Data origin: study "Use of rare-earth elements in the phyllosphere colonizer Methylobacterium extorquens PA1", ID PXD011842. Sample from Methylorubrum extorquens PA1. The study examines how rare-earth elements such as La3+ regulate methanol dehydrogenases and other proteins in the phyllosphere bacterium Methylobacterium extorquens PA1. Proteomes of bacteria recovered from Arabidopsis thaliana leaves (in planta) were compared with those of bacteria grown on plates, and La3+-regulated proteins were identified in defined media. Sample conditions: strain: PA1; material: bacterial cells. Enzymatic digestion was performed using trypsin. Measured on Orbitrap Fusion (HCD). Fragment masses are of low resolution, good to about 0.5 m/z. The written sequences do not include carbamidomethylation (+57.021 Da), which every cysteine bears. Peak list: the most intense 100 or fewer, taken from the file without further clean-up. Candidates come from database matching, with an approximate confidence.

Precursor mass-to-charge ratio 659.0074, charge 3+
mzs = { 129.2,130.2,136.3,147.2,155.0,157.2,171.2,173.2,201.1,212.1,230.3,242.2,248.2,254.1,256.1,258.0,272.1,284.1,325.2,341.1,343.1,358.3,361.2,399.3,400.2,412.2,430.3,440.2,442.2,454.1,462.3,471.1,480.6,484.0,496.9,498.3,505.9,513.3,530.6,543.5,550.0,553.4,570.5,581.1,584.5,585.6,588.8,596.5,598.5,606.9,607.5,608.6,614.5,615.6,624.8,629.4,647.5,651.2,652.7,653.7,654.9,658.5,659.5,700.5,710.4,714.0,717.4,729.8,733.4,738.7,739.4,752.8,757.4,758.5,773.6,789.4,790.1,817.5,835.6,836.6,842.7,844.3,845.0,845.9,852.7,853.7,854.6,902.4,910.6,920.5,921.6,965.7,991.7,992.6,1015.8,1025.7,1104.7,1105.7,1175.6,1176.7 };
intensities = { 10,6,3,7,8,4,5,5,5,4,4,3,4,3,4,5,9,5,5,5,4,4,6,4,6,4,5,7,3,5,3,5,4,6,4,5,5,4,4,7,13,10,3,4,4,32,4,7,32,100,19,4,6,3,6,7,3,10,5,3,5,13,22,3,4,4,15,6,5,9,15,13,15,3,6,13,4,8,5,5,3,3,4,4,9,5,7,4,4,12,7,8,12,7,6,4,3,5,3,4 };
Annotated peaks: 700.5: y6; 757.4: y7 +G; 920.5: y8 +Y; 991.7: y9 +A; 1104.7: y10 +L; 1175.6: y11 +A; 752.8: y15^2+; 852.7: y17^2+ +AE; 171.2: b2 +LG; 272.1: b3 +T; 343.1: b4 +A; 739.4: y7-H2O; 136.3: imm. Y; 758.5: y7 M+1; 921.6: y8 M+1; 992.6: y9 M+1
Potential peptides: {"LGTAEAGEAALAYGAHAFVR": "high, 99%"}
Modifications: none | Intensity explained: 16% | Backbone bonds with an ion: 10 of 19 | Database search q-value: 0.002 | Residues the ladder does not order: L1-G2, A6-A9, A15-R20